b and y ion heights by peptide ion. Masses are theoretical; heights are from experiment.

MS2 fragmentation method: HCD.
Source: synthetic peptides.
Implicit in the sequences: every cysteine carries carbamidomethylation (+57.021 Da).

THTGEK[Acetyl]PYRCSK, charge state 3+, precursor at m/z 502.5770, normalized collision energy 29
634.309	100 "y10++"
239.114	53 "b2"
810.393	30 "y6"
583.785	26 "y9++"
490.753	13 "y7++"
147.113	6 "y1"
340.162	6 "b3"
405.700	5 "y6++"
680.309	4 "b11++"
713.340	4 "y5"
980.498	4 "y7"
234.145	2 "y2"
357.174	2 "y5++"
397.183	2 "b4"
702.838	2 "y11++"
394.175	1 "y3"

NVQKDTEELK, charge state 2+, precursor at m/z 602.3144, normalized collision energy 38
147.113	100 "y1"
260.197	70 "y2"
734.357	66 "y6"
214.119	58 "b2"
862.452	55 "y7"
619.330	40 "y5"
990.510	29 "y8"
389.239	25 "y3"
342.177	22 "b3"
944.432	14 "b8"
518.282	13 "y4"
815.389	9 "b7"
431.729	7 "y7++"
545.293	7 "y9++"
495.759	6 "y8++"
686.347	5 "b6"

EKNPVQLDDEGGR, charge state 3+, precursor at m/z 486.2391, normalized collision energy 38
418.204	100 "y4"
533.231	91 "y5"
648.258	90 "y6"
289.162	75 "y3"
761.342	69 "y7"
372.188	29 "b3"
889.401	26 "y8"
175.119	23 "y1"
258.145	11 "b2"
568.309	9 "b5"
232.140	7 "y2"
469.241	7 "b4"
696.367	4 "b6"
988.469	2 "y9"

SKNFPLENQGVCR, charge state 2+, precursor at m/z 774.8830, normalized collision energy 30
1072.520	100 "y9"
1219.589	20 "y10"
1333.632	19 "y11"
216.134	17 "b2"
477.246	14 "b4"
536.764	13 "y9++"
330.177	12 "b3"
733.341	11 "y6"
862.384	9 "y7"
610.298	8 "y10++"
975.468	8 "y8"
491.239	4 "y4"
175.119	2 "y1"
335.150	2 "y2"
619.298	2 "y5"
731.367	1 "y12++"